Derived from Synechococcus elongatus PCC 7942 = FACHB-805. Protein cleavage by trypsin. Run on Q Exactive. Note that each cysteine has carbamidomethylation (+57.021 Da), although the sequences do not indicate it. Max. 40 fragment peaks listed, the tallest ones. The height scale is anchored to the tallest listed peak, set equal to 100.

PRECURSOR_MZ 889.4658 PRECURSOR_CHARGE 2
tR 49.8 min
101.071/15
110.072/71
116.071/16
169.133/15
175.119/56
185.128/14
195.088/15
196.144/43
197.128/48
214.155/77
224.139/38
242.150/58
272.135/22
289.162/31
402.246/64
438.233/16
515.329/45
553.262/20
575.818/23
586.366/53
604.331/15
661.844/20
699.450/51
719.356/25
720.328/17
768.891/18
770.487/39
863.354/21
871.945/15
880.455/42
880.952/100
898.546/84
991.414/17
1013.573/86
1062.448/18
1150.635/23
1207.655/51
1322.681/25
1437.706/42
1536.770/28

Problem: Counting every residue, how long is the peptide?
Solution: Number of residues: 16.

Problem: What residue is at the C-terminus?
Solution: Arginine, symbol R.

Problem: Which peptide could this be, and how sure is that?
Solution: {"QLVDDGHDQALAILNR": 0.99}

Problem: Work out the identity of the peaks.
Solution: 880.952 -> parent-NH3++; 1013.573 -> y_9; 898.546 -> y_8; 214.155 -> a_2; 110.072 -> H immonium; 402.246 -> y_3; 242.150 -> b_2; 175.119 -> y_1; 586.366 -> y_5; 699.450 -> y_6; 1207.655 -> y_11; 515.329 -> y_4; 880.455 -> parent-H2O++; 1437.706 -> y_13; 770.487 -> y_7; 224.139 -> b_2-H2O; 289.162 -> y_2; 1536.770 -> y_14; 1322.681 -> y_12; 719.356 -> y_13++; 1150.635 -> y_10; 575.818 -> y_10++; 272.135 -> y_2-NH3; 863.354 -> b_8-NH3; 553.262 -> b_5-H2O; 661.844 -> y_12++; 768.891 -> y_14++; 1062.448 -> b_10-NH3; 991.414 -> b_9-NH3; 438.233 -> b_4-H2O; 604.331 -> y_11++; 195.088 -> internal GH; 101.071 -> a_1; 185.128 -> internal AL

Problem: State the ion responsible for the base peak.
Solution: That's parent-NH3++ at m/z 880.952, in other words the whole peptide after loss of ammonia.

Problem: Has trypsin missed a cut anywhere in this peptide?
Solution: No missed sites.

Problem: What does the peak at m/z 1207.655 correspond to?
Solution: It is y_11 at m/z 1207.655: the last 11 residues (GHDQALAILNR), charge 1+.